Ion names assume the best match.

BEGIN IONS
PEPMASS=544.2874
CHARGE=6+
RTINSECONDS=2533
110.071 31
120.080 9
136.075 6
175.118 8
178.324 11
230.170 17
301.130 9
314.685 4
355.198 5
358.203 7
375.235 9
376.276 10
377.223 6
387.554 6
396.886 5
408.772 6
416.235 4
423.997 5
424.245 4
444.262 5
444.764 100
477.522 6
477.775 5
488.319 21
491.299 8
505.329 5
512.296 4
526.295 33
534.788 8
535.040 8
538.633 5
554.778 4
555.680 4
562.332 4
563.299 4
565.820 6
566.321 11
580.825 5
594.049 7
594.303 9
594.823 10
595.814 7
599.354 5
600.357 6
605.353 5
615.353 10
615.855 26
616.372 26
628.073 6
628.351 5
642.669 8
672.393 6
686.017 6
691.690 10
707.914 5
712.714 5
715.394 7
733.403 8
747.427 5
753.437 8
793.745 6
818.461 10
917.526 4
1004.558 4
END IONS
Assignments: 110.071: imm H, 120.080: imm F, 136.075: imm Y, 175.118: y1, 230.170: intact tag, 301.130: int(YH), 375.235: y3, 377.223: y6++, 396.886: b6+++, 416.235: b2, 444.764: b4++, 488.319: y4, 526.295: b5++, 554.778: y9-NH3++, 594.823: b6++, 599.354: y5-NH3, 616.372: y5, 642.669: y14+++, 691.690: y15+++, 712.714: b12+++, 753.437: y6, 793.745: b14+++
Assignment: (+229.16)-ADK(+229.16)DYHFK(+229.16)VDNDENEHQLSLR (0.99)
Precursor mass error: -0.7 ppm; Share of listed intensity explained: 54%; Backbone bonds with an ion: 12 of 20; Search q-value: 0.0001; Organism: Homo sapiens; Measured neutral mass: 3259.681 Da; Order not fixed by the main ion series: A1-D2, K3-D4, K8-D12, E13-N14, S19-L20

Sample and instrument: organism=Homo sapiens. Experimental condition: material: cultured cells. Proteins were cut into peptides with trypsin. Instrument = Orbitrap Fusion Lumos; fragmentation = HCD.